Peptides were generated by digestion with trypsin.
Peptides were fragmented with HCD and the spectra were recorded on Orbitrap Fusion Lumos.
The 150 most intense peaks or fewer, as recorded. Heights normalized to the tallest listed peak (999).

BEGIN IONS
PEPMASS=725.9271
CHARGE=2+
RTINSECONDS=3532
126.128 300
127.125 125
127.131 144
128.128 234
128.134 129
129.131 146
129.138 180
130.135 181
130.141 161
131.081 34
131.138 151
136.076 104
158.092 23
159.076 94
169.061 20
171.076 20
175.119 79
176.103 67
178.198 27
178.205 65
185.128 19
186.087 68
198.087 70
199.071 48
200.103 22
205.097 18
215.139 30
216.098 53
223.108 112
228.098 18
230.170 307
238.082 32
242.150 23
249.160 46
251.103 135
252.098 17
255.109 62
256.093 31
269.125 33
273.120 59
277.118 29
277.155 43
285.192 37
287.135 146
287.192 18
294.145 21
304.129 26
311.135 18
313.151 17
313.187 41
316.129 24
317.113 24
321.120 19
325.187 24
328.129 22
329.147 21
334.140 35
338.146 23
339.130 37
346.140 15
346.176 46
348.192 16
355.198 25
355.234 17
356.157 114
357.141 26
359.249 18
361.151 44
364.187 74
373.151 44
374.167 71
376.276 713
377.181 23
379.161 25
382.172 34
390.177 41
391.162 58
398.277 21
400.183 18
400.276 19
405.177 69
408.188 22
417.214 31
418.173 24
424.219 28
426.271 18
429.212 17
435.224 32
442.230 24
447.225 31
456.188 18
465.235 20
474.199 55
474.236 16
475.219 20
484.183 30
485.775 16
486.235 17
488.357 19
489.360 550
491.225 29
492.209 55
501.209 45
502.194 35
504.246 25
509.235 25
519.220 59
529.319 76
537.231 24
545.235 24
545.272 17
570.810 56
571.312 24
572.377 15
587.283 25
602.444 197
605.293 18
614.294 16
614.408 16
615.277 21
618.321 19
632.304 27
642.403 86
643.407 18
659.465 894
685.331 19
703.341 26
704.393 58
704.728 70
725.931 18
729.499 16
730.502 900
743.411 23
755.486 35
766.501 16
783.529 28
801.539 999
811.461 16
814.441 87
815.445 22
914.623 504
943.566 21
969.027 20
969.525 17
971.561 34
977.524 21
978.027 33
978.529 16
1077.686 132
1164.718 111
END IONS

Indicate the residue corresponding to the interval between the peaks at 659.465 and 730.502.
The observed gap, 71.037, agrees with the residue mass of alanine (A), 71.037.

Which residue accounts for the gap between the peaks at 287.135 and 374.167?
The gap amounts to 87.032; the matching residue is serine (S) at residue mass 87.032.

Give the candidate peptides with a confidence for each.
TGQSYLAAGLLK[TMT6plex] (prob. 0.99)

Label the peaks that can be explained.
376.276 (y1) | 489.360 (y2) | 602.444 (y3) | 659.465 (y4) | 730.502 (y5) | 801.539 (y6) | 914.623 (y7) | 1077.686 (y8) | 1164.718 (y9) | 159.076 (b2) | 287.135 (b3) | 374.167 (b4) | 537.231 (b5) | 359.249 (y1-NH3) | 269.125 (b3-H2O) | 356.157 (b4-H2O) | 357.141 (b4-NH3) | 519.220 (b5-H2O) | 632.304 (b6-H2O) | 703.341 (b7-H2O) | 509.235 (a5) | 725.931 (precursor^2) | 158.092 (GQ-CO internal) | 185.128 (LA internal) | 186.087 (GQ internal) | 198.087 (QS-H2O internal) | 200.103 (AAG internal) | 216.098 (QS internal) | 223.108 (SY-CO internal) | 242.150 (AGL internal) | 249.160 (YL-CO internal) | 251.103 (SY internal) | 255.109 (GQS-H2O internal) | 273.120 (GQS internal) | 277.155 (YL internal) | 313.187 (LAAG internal) | 346.176 (SYL-H2O internal) | 348.192 (YLA internal) | 355.234 (AGLL internal) | 361.151 (QSY-H2O internal) | 364.187 (SYL internal) | 379.161 (QSY internal) | 435.224 (SYLA internal) | 136.076 (immonium Y) | 230.170 (whole tag) | 126.128 (tag reporter) | 127.125 (tag reporter) | 127.131 (tag reporter) | 128.128 (tag reporter) | 128.134 (tag reporter) | 129.131 (tag reporter) | 129.138 (tag reporter) | 130.135 (tag reporter) | 130.141 (tag reporter) | 131.138 (tag reporter)

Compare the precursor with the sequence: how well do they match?
The calculated m/z is 725.9270, so the error is +0.2 ppm.

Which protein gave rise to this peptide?
Peroxisomal trans-2-enoyl-CoA reductase (Pecr, Q99MZ7), residues 6 to 17.

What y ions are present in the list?
y1, y2, y3, y4, y5, y6, y7, y8 and y9.